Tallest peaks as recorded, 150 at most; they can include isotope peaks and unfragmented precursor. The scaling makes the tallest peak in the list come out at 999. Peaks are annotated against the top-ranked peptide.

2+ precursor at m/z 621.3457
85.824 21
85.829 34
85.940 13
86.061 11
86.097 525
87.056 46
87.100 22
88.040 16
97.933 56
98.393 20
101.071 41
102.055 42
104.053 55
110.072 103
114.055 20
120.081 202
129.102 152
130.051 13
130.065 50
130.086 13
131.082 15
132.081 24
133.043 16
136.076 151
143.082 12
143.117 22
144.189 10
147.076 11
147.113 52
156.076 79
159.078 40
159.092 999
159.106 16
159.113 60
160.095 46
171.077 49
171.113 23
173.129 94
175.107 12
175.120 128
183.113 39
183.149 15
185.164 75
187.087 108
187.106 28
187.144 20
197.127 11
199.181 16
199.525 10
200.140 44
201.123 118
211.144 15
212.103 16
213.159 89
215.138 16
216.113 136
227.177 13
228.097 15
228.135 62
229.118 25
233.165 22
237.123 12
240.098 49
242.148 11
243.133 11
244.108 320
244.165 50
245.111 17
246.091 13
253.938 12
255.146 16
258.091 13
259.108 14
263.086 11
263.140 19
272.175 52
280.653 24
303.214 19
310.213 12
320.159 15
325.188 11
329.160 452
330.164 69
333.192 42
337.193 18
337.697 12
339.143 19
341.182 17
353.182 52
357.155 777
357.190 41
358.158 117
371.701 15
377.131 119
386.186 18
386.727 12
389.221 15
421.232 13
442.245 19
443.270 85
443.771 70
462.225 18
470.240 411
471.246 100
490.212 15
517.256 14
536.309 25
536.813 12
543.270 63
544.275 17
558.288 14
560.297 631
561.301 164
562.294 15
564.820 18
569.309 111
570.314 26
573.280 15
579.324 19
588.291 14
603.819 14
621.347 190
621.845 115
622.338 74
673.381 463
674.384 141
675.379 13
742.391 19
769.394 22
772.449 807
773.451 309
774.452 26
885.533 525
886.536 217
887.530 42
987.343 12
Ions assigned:
mz,ion
175.120,y1 +R
303.214,y2 +K
560.297,y4 +PC[Carbamidomethyl]
673.381,y5 +I
337.193,y5(2+)
772.449,y6 +V
386.727,y6(2+)
885.533,y7 +I
443.270,y7(2+)
536.309,y8(2+) +W
564.820,y9(2+) +G
114.055,b1 +[Acetyl]-A
171.077,b2 +G
357.155,b3 +W
470.240,b4 +I
569.309,b5 +V
543.270,y4-NH3
339.143,b3-H2O
86.061,a1
143.082,a2
329.160,a3
442.245,a4
621.347,precursor(2+)
183.149,int. IP-CO
185.164,int. IV-CO
211.144,int. IP
213.159,int. IV
216.113,int. GW-CO
244.108,int. GW
258.091,int. PC[Carbamidomethyl]
310.213,int. VIP
357.190,int. GWI
386.186,int. PC[Carbamidomethyl]K
86.097,Imm-L/I
133.043,Imm-C(cam)
159.092,Imm-W
87.100,Imm-L/I iso1
160.095,Imm-W iso1
245.111,int. GW iso1
330.164,a3 iso1
337.697,y5(2+) iso1
358.158,b3 iso1
443.771,y7(2+) iso1
471.246,b4 iso1
536.813,y8(2+) iso1
544.275,y4-NH3 iso1
561.301,y4 iso1
570.314,b5 iso1
621.845,precursor(2+) iso1
674.384,y5 iso1
773.451,y6 iso1
774.452,y6 iso2
886.536,y7 iso1
Top hit: [Acetyl]-AGWIVIPC[Carbamidomethyl]KR (99%)
Modifications: acetylation on the N-terminus and carbamidomethylation on C8 | Chemical formula: C57H92N16O13S | Mass error: +1.4 ppm | Intensity explained: 74% | Cleavages seen: 8 of 9 | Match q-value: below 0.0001 | Source protein: BRO1 domain-containing protein (NEMVEDRAFT_v1g181204, A7RRP2) | Location: 2-11 | Precursor neutral mass: 1240.677 Da | Order not fixed by the main ion series: P7-C8

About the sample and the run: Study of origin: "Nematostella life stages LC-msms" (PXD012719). Sample: Nematostella vectensis. Enzymatic digestion was performed using trypsin. Recorded with HCD fragmentation (instrument: Q Exactive).